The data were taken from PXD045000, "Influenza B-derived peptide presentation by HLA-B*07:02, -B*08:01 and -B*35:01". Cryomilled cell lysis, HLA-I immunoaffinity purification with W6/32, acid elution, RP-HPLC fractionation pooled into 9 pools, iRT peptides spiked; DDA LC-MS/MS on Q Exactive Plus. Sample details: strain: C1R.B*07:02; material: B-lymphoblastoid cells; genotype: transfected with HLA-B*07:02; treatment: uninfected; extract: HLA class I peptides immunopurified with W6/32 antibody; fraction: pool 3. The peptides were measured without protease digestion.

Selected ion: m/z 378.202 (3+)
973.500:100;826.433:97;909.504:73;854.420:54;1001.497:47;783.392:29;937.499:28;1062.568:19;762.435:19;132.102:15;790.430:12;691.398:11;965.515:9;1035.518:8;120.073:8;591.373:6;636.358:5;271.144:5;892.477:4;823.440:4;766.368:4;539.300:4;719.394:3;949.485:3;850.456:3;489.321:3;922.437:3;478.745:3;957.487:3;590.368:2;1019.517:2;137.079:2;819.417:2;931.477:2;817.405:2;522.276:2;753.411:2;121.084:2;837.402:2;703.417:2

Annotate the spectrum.
132.102: y1 +L | 539.300: b4 | 636.358: b5 +P | 783.392: b6 +M[+15.9949] | 1001.497: b8 +AF | 522.276: b4-17 | 719.394: b6-64 | 766.368: b6-17 | 790.430: b7-64 | 837.402: b7-17 | 937.499: b8-64 | 973.500: a8

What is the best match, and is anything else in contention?
RPERPM[+15.9949]AFL 99%

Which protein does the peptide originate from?
cAMP-dependent protein kinase type I-alpha regulatory subunit (PRKAR1A, P10644), residues 42 to 50.

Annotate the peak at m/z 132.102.
The ion y1 gives the peak at m/z 132.102; it corresponds to the last residue (L), charge 1+.

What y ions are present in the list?
y1.

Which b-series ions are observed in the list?
b4, b5, b6 and b8.